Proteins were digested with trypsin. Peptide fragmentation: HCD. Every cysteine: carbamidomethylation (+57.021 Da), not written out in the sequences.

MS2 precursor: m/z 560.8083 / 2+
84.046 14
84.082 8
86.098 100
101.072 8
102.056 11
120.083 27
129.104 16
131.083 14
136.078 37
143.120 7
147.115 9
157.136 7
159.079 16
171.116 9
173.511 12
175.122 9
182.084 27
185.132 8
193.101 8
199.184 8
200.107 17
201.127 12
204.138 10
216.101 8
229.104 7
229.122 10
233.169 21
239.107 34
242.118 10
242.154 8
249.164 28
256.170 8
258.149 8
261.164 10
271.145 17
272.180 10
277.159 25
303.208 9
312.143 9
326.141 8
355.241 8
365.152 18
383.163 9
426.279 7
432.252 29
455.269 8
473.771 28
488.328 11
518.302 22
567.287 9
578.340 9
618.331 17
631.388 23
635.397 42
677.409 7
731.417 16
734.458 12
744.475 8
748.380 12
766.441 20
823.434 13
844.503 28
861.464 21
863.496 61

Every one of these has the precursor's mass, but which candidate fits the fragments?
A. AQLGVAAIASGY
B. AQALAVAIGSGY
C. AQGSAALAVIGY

AQALAVAIGSGY, option B.

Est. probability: 0.99
Matched peaks: y1 at 182.084 | y2 at 239.107 | y3 at 326.141 | y4 at 383.163 | y6 at 567.287 | b2 at 200.107 | b3 at 271.145 | b5 at 455.269 | y4-H2O at 365.152 | internal AVA at 242.154 | internal ALA at 256.170 | internal IGS at 258.149 | internal ALAV at 355.241 | imm. Q-NH3 at 84.046 | imm. L/I at 86.098 | imm. Q at 101.072 | imm. Y at 136.078